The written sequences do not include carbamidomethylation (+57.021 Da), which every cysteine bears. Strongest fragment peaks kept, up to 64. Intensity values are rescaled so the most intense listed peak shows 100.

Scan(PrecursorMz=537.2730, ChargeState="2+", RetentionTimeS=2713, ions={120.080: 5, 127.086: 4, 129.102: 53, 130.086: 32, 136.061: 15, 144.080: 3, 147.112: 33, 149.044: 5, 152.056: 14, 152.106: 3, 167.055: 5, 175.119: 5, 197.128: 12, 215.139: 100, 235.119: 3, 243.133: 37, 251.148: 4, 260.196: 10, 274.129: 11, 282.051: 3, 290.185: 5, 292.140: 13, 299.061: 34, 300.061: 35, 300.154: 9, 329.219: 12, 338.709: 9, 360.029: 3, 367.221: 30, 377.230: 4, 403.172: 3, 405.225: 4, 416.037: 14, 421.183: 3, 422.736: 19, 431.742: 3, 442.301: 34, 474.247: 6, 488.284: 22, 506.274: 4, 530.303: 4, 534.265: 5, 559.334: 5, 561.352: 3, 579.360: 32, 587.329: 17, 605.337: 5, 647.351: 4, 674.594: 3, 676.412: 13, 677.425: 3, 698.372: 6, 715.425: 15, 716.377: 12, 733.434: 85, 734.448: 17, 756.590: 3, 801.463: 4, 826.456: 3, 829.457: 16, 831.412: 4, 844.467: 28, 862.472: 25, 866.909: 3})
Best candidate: LEGPHLS(ph)LK
Confidence in the match: 99%
Modifications: phosphorylation on S7 | Elemental formula: C45H77N12O16P | Precursor error: -0.3 ppm | Intensity explained: 66% | Measured neutral mass: 1072.531 Da | Residues the ladder does not order: L1-E2, P4-H5
Peak identities: 147.112 y1, 260.196 y2, 831.412 y7, 243.133 b2, 300.154 b3, 534.265 b5, 647.351 b6, 129.102 y1-H2O, 130.086 y1-NH3, 329.219 y3-H3PO4, 442.301 y4-H3PO4, 579.360 y5-H3PO4, 290.185 y5-H3PO4^2, 676.412 y6-H3PO4, 338.709 y6-H3PO4^2, 733.434 y7-H3PO4, 367.221 y7-H3PO4^2, 862.472 y8-H3PO4, 431.742 y8-H3PO4^2, 716.377 b7-H3PO4, 829.457 b8-H3PO4, 215.139 a2, 506.274 a5, 488.284 precursor-H3PO4^2, 235.119 int(PH), 251.148 int(HL), 292.140 int(GPH), 405.225 int(GPHL), 421.183 int(EGPH)

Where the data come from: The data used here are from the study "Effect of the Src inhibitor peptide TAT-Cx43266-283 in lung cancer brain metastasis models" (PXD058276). The sample was prepared from Mus musculus. The sample: extract: phosphopeptides (titanium dioxide enrichment). For digestion, trypsin was used. Spectra from Q Exactive.